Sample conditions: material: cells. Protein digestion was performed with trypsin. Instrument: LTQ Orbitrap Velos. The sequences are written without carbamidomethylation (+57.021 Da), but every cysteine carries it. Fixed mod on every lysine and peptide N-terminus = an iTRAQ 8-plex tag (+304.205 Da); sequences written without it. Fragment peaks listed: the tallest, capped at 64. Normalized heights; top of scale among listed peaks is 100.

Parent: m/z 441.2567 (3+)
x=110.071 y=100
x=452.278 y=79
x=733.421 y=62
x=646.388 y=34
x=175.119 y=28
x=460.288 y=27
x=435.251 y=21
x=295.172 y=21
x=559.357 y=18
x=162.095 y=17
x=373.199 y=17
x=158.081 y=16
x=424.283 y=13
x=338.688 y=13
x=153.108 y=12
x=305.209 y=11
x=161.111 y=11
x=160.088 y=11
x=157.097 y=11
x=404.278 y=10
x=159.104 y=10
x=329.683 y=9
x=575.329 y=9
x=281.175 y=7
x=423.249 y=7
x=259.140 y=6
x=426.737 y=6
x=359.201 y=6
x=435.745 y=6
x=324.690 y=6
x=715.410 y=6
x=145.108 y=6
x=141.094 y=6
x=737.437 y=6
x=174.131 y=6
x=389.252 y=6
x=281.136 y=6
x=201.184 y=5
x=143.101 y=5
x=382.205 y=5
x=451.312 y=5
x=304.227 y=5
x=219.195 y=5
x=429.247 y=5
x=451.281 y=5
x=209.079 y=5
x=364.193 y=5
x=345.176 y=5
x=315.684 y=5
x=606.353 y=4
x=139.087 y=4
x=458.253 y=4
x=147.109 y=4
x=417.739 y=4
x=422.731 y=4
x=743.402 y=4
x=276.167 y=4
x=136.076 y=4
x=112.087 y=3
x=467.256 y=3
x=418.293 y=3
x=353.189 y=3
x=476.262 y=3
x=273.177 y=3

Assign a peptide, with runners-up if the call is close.
1. FHSSVALTR - 99%

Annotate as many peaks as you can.
175.119 y1 | 276.167 y2 | 389.252 y3 | 460.288 y4 | 559.357 y5 | 646.388 y6 | 733.421 y7 | 435.745 y8 2+ | 452.278 b1 | 295.172 b2 2+ | 338.688 b3 2+ | 382.205 b4 2+ | 467.256 b6 2+ | 259.140 y2-NH3 | 715.410 y7-H2O | 426.737 y8-H2O 2+ | 329.683 b3-H2O 2+ | 373.199 b4-H2O 2+ | 422.731 b5-H2O 2+ | 458.253 b6-H2O 2+ | 424.283 a1 | 435.251 p-H2O 3+ | 345.176 SSVA internal | 110.071 imm. H | 112.087 imm. R-NH3

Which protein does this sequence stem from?
SAM-dependent MTase RsmB/NOP-type domain-containing protein (PTTT1_LOCUS27099, A0A8J9X7N2), residues 495 to 503.

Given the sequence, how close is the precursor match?
Taking 441.2558 as the calculated m/z, the error equals +2.0 ppm.

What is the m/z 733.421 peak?
m/z 733.421: y7, the last 7 residues (SSVALTR), charge 1+.

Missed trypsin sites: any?
No site was missed.